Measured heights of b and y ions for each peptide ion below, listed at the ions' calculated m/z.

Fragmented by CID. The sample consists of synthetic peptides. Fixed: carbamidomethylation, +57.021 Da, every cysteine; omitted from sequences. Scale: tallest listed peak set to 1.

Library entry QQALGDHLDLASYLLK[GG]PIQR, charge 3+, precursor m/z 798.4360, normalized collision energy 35
303.178 <0.02> (y2)
375.680 <0.01> (b7(2+))
378.230 <0.04> (y5(2+))
416.262 <0.01> (y3)
434.772 <0.08> (y6(2+))
441.246 <0.01> (b4)
489.736 <0.10> (b9(2+))
491.314 <0.06> (y7(2+))
498.267 <0.01> (b5)
513.314 <1.00> (y4)
546.278 <0.01> (b10(2+))
572.846 <0.11> (y8(2+))
581.796 <0.03> (b11(2+))
613.294 <0.03> (b6)
616.362 <0.11> (y9(2+))
625.312 <0.02> (b12(2+))
651.880 <0.03> (y10(2+))
706.844 <0.07> (b13(2+))
708.422 <0.06> (y11(2+))
750.353 <0.02> (b7)
755.452 <0.86> (y5)
763.386 <0.13> (b14(2+))
765.936 <0.05> (y12(2+))
819.928 <0.05> (b15(2+))
822.478 <0.02> (y13(2+))
863.437 <0.02> (b8)
868.536 <0.32> (y6)
891.007 <0.05> (y14(2+))
940.997 <0.42> (b16(2+))
948.521 <0.04> (y15(2+))
977.031 <0.10> (y16(2+))
978.464 <0.02> (b9)
981.620 <0.10> (y7)
989.523 <0.02> (b17(2+))
1033.573 <0.07> (y17(2+))
1046.065 <0.02> (b18(2+))
1069.092 <0.06> (y18(2+))
1091.548 <0.03> (b10)
1110.095 <0.02> (b19(2+))
1133.121 <0.02> (y19(2+))
1144.684 <0.03> (y8)
1162.585 <0.03> (b11)
1231.716 <0.04> (y9)
1249.617 <0.01> (b12)
1412.680 <0.02> (b13)
1525.765 <0.02> (b14)
1638.849 <0.02> (b15)

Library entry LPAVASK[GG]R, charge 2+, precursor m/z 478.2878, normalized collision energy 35
175.119 <0.02> (y1)
211.144 <0.04> (b2)
282.181 <0.04> (b3)
288.167 <0.02> (y4(2+))
373.219 <0.02> (y6(2+))
381.250 <0.05> (b4)
417.257 <0.04> (y2)
421.746 <1.00> (y7(2+))
452.287 <0.04> (b5)
504.289 <0.08> (y3)
539.319 <0.01> (b6)
575.326 <0.19> (y4)
674.394 <0.07> (y5)
745.432 <0.09> (y6)
781.457 <0.01> (b7)
842.484 <0.02> (y7)

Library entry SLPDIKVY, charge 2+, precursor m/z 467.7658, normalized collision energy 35
201.123 <0.09> (b2)
367.708 <1.00> (y6(2+))
734.408 <0.31> (y6)
753.451 <0.02> (b7)

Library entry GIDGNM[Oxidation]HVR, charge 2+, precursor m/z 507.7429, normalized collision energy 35
171.113 <0.04> (b2)
175.119 <0.12> (y1)
274.187 <0.11> (y2)
286.140 <0.04> (b3)
336.666 <0.03> (y5(2+))
343.161 <0.01> (b4)
365.177 <0.69> (y6(2+))
411.246 <0.11> (y3)
422.690 <1.00> (y7(2+))
457.204 <0.01> (b5)
479.232 <0.06> (y8(2+))
558.282 <0.11> (y4)
604.240 <0.02> (b6)
672.325 <0.08> (y5)
729.346 <0.18> (y6)
741.298 <0.12> (b7)
840.367 <0.16> (b8)
844.373 <0.44> (y7)

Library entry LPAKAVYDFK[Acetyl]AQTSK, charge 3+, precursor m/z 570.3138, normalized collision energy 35
211.144 <0.03> (b2)
234.145 <0.05> (y2)
282.181 <0.02> (b3)
290.694 <0.01> (b6(2+))
335.193 <0.15> (y3)
352.701 <0.14> (y6(2+))
372.226 <0.04> (b7(2+))
410.276 <0.02> (b4)
426.235 <0.34> (y7(2+))
429.740 <0.19> (b8(2+))
463.251 <0.25> (y4)
481.313 <0.02> (b5)
483.748 <0.09> (y8(2+))
503.274 <0.26> (b9(2+))
534.288 <1.00> (y5)
580.382 <0.08> (b6)
588.327 <0.40> (b10(2+))
614.814 <0.07> (y10(2+))
623.845 <0.15> (b11(2+))
687.874 <0.10> (b12(2+))
704.394 <0.49> (y6)
714.380 <0.03> (y12(2+))
738.398 <0.06> (b13(2+))
743.445 <0.11> (b7)
749.899 <0.32> (y13(2+))
781.914 <0.06> (b14(2+))
798.425 <0.64> (y14(2+))
851.462 <0.15> (y7)
858.472 <0.21> (b8)
966.489 <0.06> (y8)
1005.540 <0.09> (b9)
1175.646 <0.01> (b10)

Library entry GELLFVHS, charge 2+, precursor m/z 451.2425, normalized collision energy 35
187.071 <0.30> (b2)
243.109 <0.18> (y2)
300.155 <0.42> (b3)
301.668 <0.01> (y5(2+))
342.177 <0.28> (y3)
358.211 <0.27> (y6(2+))
398.721 <0.20> (b7(2+))
413.239 <0.73> (b4)
422.732 <0.09> (y7(2+))
489.246 <1.00> (y4)
560.308 <0.23> (b5)
602.330 <0.70> (y5)
659.376 <0.19> (b6)
715.414 <0.65> (y6)
796.435 <0.07> (b7)